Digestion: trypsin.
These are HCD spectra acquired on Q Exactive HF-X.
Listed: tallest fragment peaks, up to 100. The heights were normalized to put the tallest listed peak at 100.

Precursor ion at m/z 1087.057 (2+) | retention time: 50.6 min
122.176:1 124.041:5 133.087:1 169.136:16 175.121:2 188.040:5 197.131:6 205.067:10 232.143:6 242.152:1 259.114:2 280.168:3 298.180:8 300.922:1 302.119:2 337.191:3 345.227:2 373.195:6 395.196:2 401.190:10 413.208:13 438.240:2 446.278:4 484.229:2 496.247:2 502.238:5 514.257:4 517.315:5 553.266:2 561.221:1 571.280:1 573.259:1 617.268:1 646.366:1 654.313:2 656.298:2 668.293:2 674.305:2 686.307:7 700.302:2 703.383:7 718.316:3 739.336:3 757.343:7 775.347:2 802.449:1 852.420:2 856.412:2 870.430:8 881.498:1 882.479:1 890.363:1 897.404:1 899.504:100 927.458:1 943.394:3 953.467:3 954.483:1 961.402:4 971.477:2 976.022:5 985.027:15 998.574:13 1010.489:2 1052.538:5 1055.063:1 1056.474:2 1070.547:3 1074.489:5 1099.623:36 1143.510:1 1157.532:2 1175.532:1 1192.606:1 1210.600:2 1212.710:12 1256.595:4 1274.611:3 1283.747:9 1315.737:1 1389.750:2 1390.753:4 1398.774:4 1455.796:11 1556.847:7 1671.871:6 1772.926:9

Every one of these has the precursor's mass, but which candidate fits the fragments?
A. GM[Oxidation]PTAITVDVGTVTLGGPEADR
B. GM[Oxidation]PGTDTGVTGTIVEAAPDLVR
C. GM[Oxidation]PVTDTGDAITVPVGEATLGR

The answer is C. The matched b and y ions number 4 for A, 4 for B and 29 for C.

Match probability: 99%
Peak assignments: 175.121 y(1)+, 232.143 y(2)+, 345.227 y(3)+, 446.278 y(4)+, 517.315 y(5)+, 646.366 y(6)+, 703.383 y(7)+, 802.449 y(8)+, 899.504 y(9)+, 998.574 y(10)+, 1099.623 y(11)+, 1212.710 y(12)+, 1283.747 y(13)+, 1398.774 y(14)+, 1455.796 y(15)+, 1556.847 y(16)+, 1671.871 y(17)+, 1772.926 y(18)+, 985.027 y(20)++, 205.067 b(2)+, 302.119 b(3)+, 401.190 b(4)+, 502.238 b(5)+, 617.268 b(6)+, 718.316 b(7)+, 890.363 b(9)+, 961.402 b(10)+, 1074.489 b(11)+, 1175.532 b(12)+, 1274.611 b(13)+, 881.498 y(9)-H2O+, 882.479 y(9)-NH3+, 976.022 y(20)-H2O++, 337.191 b(4)-CH4SO+, 438.240 b(5)-CH4SO+, 484.229 b(5)-H2O+, 553.266 b(6)-CH4SO+, 654.313 b(7)-CH4SO+, 700.302 b(7)-H2O+, 897.404 b(10)-CH4SO+, 943.394 b(10)-H2O+, 1010.489 b(11)-CH4SO+, 1056.474 b(11)-H2O+, 1157.532 b(12)-H2O+, 1256.595 b(13)-H2O+, 373.195 a(4)+, 1055.063 precursor-CH4SO++, 169.136 internal PV-CO, 197.131 internal PV, 280.168 internal PVT-H2O, 298.180 internal PVT, 413.208 internal PVTD, 514.257 internal PVTDT, 571.280 internal PVTDTG